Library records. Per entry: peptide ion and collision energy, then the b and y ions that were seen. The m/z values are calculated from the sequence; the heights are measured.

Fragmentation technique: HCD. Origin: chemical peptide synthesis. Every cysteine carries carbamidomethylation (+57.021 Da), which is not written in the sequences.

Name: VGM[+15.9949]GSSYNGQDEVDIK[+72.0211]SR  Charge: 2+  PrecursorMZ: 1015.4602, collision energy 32
157.097 6 b2+
175.119 29 y1+
262.151 47 y2+
304.133 35 b3+
361.154 11 b4+
448.186 4 b5+
462.267 100 y3+
535.218 5 b6+
575.351 55 y4+
690.378 62 y5+
698.281 14 b7+
789.446 22 y6+
812.324 16 b8+
835.387 6 y14++
863.898 6 y15++
869.346 5 b9+
918.489 40 y7+
928.404 19 b17++
937.415 3 y16++
965.926 6 y17++
997.404 7 b10+
1033.516 73 y8+
1112.431 7 b11+
1161.575 8 y9+
1218.596 100 y10+
1241.474 5 b12+
1332.639 58 y11+
1495.702 31 y12+
1568.653 1 b15+
1582.734 22 y13+
1669.766 5 y14+
1726.788 5 y15+

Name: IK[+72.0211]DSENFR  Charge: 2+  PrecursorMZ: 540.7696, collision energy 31
175.119 7 y1+
283.140 1 y4++
314.207 15 b2+
322.187 2 y2+
429.234 5 b3+
436.230 7 y3+
484.228 18 y7++
516.266 1 b4+
565.273 4 y4+
652.305 27 y5+
767.332 100 y6+
906.420 1 b7+
967.448 43 y7+

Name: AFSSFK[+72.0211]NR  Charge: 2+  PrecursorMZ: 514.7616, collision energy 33
175.119 7 y1+
219.113 17 b2+
289.162 7 y2+
306.145 3 b3+
318.677 4 y4++
362.193 1 y5++
393.177 1 b4+
405.709 1 y6++
479.243 1 y7++
489.278 17 y3+
636.346 20 y4+
723.378 30 y5+
810.410 100 y6+
957.479 3 y7+

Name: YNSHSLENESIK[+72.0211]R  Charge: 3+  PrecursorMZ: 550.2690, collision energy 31
175.119 35 y1+
188.121 1 y2++
244.663 6 y3++
278.114 10 b2+
295.122 5 b5++
365.146 3 b3+
375.235 47 y2+
409.722 3 y6++
473.207 10 b8++
474.243 1 y7++
488.319 44 y3+
502.204 5 b4+
537.728 4 b9++
575.351 100 y4+
589.237 6 b5+
702.321 13 b6+
704.394 16 y5+
818.437 22 y6+
831.363 17 b7+
945.406 15 b8+
947.479 8 y7+
1074.449 3 b9+
1147.595 2 y9+

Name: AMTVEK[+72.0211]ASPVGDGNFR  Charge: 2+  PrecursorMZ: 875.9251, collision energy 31
175.119 42 y1+
203.085 34 b2+
304.133 41 b3+
322.187 9 y2+
403.201 13 b4+
436.230 4 y3+
474.730 4 y9++
493.252 43 y4+
532.244 4 b5+
608.279 6 y5+
610.307 1 y11++
658.314 1 b13++
665.300 30 y6+
715.335 1 b14++
724.362 1 y13++
732.360 3 b6+
788.869 1 b15++
803.397 4 b7+
840.406 3 y15++
861.421 92 y8+
890.429 1 b8+
948.453 100 y9+
1019.490 81 y10+
1219.607 18 y11+
1315.620 2 b13+
1348.649 31 y12+
1447.718 10 y13+
1548.765 2 y14+
1576.731 1 b15+

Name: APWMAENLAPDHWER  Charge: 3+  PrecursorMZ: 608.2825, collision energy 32
169.097 28 b2+
175.119 30 y1+
304.162 7 y2+
314.154 17 y4++
420.193 41 y6++
486.217 2 b4+
490.241 5 y3+
512.254 3 y8++
557.254 8 b5+
569.275 7 y9++
627.300 23 y4+
667.303 3 b12++
669.315 25 y11++
734.836 7 y12++
742.327 11 y5+
800.340 17 b7+
827.875 6 y13++
839.379 100 y6+
910.417 16 y7+
913.424 3 b8+
1023.501 4 y8+
1137.544 3 y9+
1266.586 6 y10+
1337.623 4 y11+
1468.664 1 y12+

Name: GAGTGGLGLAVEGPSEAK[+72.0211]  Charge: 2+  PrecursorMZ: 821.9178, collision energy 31
129.066 8 b2+
186.087 11 b3+
287.135 12 b4+
344.156 24 b5+
480.238 13 y9++
603.298 20 y5+
684.367 4 b9+
729.378 4 y15++
789.362 100 y7+
854.473 8 b11+
888.431 74 y8+
959.468 89 y9+
1040.537 6 b13+
1072.552 28 y10+
1129.573 100 y11+
1242.658 11 y12+
1299.679 16 y13+
1356.701 35 y14+

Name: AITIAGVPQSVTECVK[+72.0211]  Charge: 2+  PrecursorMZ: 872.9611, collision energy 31
185.128 50 b2+
286.176 100 b3+
399.260 20 b4+
470.297 15 b5+
511.745 2 y8++
527.319 15 b6+
607.276 13 y4+
626.387 10 b7+
708.323 1 y5+
938.531 3 b10+
1022.482 4 y8+
1267.689 1 b13+
1275.625 15 y11+

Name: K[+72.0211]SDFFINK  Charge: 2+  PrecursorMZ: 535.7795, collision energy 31
147.113 100 y1+
261.156 54 y2+
261.158 54 y4++
288.155 17 b2+
374.240 15 y3+
392.205 7 y6++
403.182 19 b3+
521.308 15 y4+
550.251 8 b4+
668.377 13 y5+
697.319 12 b5+
783.404 27 y6+
810.403 4 b6+
870.436 47 y7+
924.446 1 b7+

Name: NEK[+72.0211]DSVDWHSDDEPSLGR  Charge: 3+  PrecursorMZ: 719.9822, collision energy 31
175.119 65 y1+
232.140 27 y2+
244.093 54 b2+
432.257 20 y4+
529.309 85 y5+
559.236 8 b4+
649.792 54 y11++
658.352 58 y6+
707.305 52 y12++
756.839 42 y13++
773.379 37 y7+
800.355 54 y14++
857.869 77 y15++
888.406 32 y8+
957.927 69 y16++
975.438 100 y9+
1022.448 27 y17++
1112.497 52 y10+

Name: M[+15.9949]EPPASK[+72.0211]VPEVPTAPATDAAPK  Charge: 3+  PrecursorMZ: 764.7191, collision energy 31
147.113 16 y1+
244.166 100 y2+
277.085 6 b2+
315.203 3 y3+
337.179 1 y7++
374.138 1 b3+
385.706 3 y8++
386.240 4 y4+
415.192 2 b7++
421.224 1 y9++
501.267 2 y5+
513.252 2 b9++
520.275 11 y11++
542.228 4 b5+
569.809 2 y12++
629.260 4 b6+
673.352 1 y7+
682.856 1 y14++
726.358 4 b13++
770.404 13 y8+
829.376 6 b7+
841.441 5 y9+
928.444 9 b8+
942.489 4 y10+
1008.536 2 y20++
1039.542 7 y11+
1154.540 1 b10+

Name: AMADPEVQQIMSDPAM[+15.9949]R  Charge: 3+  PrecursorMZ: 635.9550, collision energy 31
175.119 49 y1+
203.085 54 b2+
245.626 6 y4++
274.122 20 b3+
303.139 5 y5++
322.154 5 y2+
346.655 4 y6++
389.149 7 b4+
490.244 100 y4+
605.271 12 y5+
615.244 17 b6+
692.303 32 y6+
714.313 24 b7+
759.358 24 y13++
823.344 42 y7+
842.371 9 b8+
936.428 25 y8+
970.430 8 b9+
1064.486 3 y9+
1083.514 4 b10+
1192.545 4 y10+
1214.554 1 b11+

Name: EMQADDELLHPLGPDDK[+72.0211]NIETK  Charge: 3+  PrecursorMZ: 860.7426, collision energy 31
147.113 55 y1+
248.160 51 y2+
377.203 28 y3+
389.149 22 b3+
460.240 2 y7++
490.287 21 y4+
566.280 23 y9++
594.791 11 y10++
604.330 9 y5+
640.285 7 b11++
699.859 17 y12++
768.389 100 y13++
804.446 34 y6+
824.931 19 y14++
881.473 14 y15++
919.473 13 y7+
932.367 3 b8+
945.994 9 y16++
1003.507 10 y17++
1034.500 8 y8+
1045.451 2 b9+
1061.021 43 y18++
1096.540 58 y19++
1131.553 11 y9+
1160.569 53 y20++
1188.574 46 y10+
1217.558 1 b21++
1279.562 6 b11+
1301.658 17 y11+
1398.711 78 y12+
1648.854 3 y14+
1761.938 3 y15+